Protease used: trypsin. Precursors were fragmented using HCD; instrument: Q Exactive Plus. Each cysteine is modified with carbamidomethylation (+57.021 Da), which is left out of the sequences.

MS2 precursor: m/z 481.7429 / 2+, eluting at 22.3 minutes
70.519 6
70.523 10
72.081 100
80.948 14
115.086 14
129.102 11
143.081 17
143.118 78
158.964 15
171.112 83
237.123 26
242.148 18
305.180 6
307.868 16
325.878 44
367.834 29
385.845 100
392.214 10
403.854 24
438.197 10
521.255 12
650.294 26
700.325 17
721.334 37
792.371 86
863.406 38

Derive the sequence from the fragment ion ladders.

Given a precursor m/z of 481.7429 and a charge of 2+, the neutral mass equals 961.471 Da.

Reading from the C-terminal end, the y series starts at water plus a proton (19.018):
y(n) 305.180: +286.162 = a gap (residues unknown)
y(n) 392.214: +87.034 = S
y(n) 521.255: +129.041 = E
y(n) 650.294: +129.039 = E
y(n) 721.334: +71.040 = A
y(n) 792.371: +71.037 = A
y(n) 863.406: +71.035 = A
Delta mass, final y ion to intact peptide (MH+): 99.07 = V

The b series is read from the N-terminus and starts from a proton (1.007):
b2 171.112: +170.105 = a gap that may be A + V, or G + L/I (this step gives no order)
b3 242.148: +71.036 = A

Reading, N- to C-terminus: VAAAEES{286.162} (unresolved stretches are given as masses).

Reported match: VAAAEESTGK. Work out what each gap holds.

- TGK: calculated 286.164, observed 286.162
Calculated mass 961.472 Da; observed 961.471 Da.

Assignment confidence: 0.99
What each peak is: [(72.081, "immonium V"), (115.086, "int. AA-CO"), (129.102, "y1-H2O"), (143.081, "int. AA"), (143.118, "a2"), (171.112, "b2"), (242.148, "b3"), (305.180, "y3"), (392.214, "y4"), (521.255, "y5"), (650.294, "y6"), (721.334, "y7"), (792.371, "y8"), (863.406, "y9")]